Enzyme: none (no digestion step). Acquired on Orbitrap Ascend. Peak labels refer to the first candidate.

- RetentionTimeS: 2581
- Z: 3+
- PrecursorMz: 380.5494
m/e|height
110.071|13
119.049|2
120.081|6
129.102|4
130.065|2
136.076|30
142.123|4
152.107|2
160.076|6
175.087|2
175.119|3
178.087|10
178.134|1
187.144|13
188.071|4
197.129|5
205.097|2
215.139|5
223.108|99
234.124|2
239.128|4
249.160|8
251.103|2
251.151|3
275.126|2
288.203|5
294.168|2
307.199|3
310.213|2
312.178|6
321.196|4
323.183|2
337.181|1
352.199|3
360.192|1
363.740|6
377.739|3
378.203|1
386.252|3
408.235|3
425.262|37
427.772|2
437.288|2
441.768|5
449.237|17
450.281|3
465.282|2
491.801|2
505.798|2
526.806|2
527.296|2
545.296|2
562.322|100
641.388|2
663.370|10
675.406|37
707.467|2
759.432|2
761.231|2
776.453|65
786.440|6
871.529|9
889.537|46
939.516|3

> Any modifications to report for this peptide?
Negative.

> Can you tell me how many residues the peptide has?
Peptide length = 9 residues.

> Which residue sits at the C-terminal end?
Leucine or isoleucine [L/I].

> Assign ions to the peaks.
288.203: y2; 425.262: y3; 562.322: y4; 675.406: y5; 776.453: y6; 889.537: y7; 526.806: y8^2; 251.103: b2; 408.235: y3-17; 545.296: y4-17; 759.432: y6-17; 871.529: y7-18; 223.108: a2; 187.144: internal LT-28; 197.129: internal LT-18; 215.139: internal LT; 251.151: internal IH; 275.126: internal HH; 294.168: internal HR; 352.199: internal TIH; 360.192: internal YLT-18; 378.203: internal YLT; 465.282: internal LTIH; 110.071: imm. H; 136.076: imm. Y

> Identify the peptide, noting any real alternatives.
SYLTIHHRI
Estimated probability: 0.99

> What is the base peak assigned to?
The peak at m/z 562.322 is the ion y4, which here means the last 4 residues (HHRI), charge 1+.

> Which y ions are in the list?
y2, y3, y4, y5, y6, y7 and y8.